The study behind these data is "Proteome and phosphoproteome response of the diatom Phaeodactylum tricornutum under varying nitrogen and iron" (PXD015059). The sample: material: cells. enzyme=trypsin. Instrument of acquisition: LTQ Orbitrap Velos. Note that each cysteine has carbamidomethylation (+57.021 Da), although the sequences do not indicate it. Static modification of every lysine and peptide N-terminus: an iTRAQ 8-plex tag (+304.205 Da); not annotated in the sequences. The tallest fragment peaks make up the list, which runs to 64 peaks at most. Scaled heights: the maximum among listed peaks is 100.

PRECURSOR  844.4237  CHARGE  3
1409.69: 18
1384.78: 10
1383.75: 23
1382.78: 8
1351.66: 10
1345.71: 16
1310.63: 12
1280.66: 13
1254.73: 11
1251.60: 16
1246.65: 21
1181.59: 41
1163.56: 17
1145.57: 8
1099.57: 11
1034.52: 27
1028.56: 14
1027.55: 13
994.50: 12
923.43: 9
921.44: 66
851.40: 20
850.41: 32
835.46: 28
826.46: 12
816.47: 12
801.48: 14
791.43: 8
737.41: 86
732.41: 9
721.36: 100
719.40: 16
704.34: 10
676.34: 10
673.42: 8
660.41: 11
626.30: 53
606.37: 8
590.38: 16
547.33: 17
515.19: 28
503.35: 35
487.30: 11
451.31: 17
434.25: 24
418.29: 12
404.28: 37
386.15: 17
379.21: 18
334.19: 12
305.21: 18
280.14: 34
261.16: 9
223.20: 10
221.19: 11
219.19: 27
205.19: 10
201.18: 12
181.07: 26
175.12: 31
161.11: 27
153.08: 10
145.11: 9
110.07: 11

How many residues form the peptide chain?
19 residues in total.

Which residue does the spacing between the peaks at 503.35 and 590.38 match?
The residue mass of serine (S) is 87.03, which matches the gap of 87.03.

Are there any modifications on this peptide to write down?
Yes. Reportable: oxidation on M4 and deamidation on Q13.

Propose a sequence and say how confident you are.
VVSM(ox)PCQEVFLAQ(deam)PASYQR (confidence 99%)

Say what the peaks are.
175.12 y1, 721.36 y6, 850.41 y7, 921.44 y8, 1034.52 y9, 1181.59 y10, 1280.66 y11, 1409.69 y12, 404.28 b1, 503.35 b2, 590.38 b3, 737.41 b4, 994.50 b6, 1251.60 b8, 704.34 y6-NH3, 673.42 b4-CH4SO, 719.40 b4-H2O, 261.16 int. FL, 386.15 int. PCQ, 515.19 int. PCQE

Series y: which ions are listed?
y1, y6, y7, y8, y9, y10, y11 and y12.

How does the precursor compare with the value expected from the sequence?
A theoretical m/z of 844.4240 puts the error at -0.4 ppm.